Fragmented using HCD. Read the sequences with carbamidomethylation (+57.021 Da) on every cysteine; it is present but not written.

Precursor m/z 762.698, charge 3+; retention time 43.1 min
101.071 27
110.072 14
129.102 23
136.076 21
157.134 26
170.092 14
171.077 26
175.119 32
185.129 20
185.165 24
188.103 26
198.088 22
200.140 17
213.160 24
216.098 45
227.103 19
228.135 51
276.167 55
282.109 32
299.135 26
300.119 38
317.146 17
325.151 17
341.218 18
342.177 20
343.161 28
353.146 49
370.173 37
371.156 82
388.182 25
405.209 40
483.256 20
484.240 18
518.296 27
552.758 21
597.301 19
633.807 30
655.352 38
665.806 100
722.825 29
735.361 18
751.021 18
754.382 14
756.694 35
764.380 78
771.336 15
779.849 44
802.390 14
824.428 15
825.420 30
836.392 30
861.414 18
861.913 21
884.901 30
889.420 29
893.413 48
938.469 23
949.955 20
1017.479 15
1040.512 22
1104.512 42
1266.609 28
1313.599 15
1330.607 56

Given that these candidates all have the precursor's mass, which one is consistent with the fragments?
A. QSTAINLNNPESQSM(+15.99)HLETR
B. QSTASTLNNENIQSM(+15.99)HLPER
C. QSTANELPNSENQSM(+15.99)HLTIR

A

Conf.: 99%
Fragment ions:
- 101.071: a1
- 110.072: H immonium
- 157.134: int. AI-CO
- 175.119: y1
- 185.129: int. AI
- 188.103: a2
- 198.088: b2-H2O
- 200.140: int. IN-CO
- 216.098: b2
- 227.103: int. PE
- 228.135: int. IN
- 276.167: y2
- 299.135: b3-H2O
- 300.119: b3-NH3
- 317.146: b3
- 341.218: int. INL
- 342.177: int. NLN
- 370.173: b4-H2O
- 371.156: b4-NH3
- 388.182: b4
- 405.209: y3
- 483.256: b5-H2O
- 484.240: b5-NH3
- 518.296: y4
- 552.758: y9^2+
- 597.301: b6-H2O
- 633.807: y11-CH4SO^2+
- 655.352: y5
- 665.806: y11^2+
- 722.825: y12^2+
- 756.694: parent-H2O^3+
- 771.336: y13-NH3^2+
- 779.849: y13^2+
- 802.390: y6
- 824.428: b8-H2O
- 825.420: y7-CH4SO
- 836.392: y14^2+
- 861.414: y15-CH4SO^2+
- 861.913: y15-CH4SO^2+ isotope
- 884.901: b16^2+
- 889.420: y7
- 893.413: y15^2+
- 938.469: b9-H2O
- 949.955: y16^2+
- 1017.479: y8
- 1040.512: y9-CH4SO
- 1104.512: y9
- 1266.609: y11-CH4SO
- 1330.607: y11